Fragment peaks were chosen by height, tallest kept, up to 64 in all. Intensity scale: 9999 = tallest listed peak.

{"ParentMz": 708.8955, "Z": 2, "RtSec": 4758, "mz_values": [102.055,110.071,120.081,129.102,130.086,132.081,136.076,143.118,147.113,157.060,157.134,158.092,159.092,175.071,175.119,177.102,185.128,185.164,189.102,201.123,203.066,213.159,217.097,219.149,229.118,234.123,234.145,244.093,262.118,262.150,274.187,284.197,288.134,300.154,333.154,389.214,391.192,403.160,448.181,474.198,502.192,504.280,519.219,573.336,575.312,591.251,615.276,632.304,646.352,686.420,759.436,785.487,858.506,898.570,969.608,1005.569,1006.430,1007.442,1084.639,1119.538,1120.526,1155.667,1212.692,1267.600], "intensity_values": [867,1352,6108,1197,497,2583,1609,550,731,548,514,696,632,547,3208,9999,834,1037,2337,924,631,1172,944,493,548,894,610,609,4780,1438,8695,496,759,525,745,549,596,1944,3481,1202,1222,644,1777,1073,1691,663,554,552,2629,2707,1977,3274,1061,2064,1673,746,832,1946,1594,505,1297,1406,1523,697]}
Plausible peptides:
  [Carbamidomethyl]-FGADALVLALDVR, 0.80
  another sequence or form, 0.20
Measured neutral mass: 1415.776 Da
Labelled peaks:
  120.081 F immonium
  157.134 int. AL-CO
  158.092 y1-NH3
  175.119 y1
  177.102 a1
  185.128 int. AL
  185.164 int. LV-CO
  201.123 int. LD-CO
  213.159 int. LV
  229.118 int. LD
  234.123 a2
  244.093 int. GAD
  262.118 b2
  274.187 y2
  284.197 int. ALV
  300.154 int. DAL
  333.154 b3
  389.214 y3
  448.181 b4
  519.219 b5
  573.336 y5
  632.304 b6
  686.420 y6
  785.487 y7
  898.570 y8
  969.608 y9
  1084.639 y10
  1155.667 y11
  1212.692 y12

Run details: Source species: Escherichia coli. Proteolytic enzyme: trypsin. MS instrument: Q Exactive | fragmentation: HCD.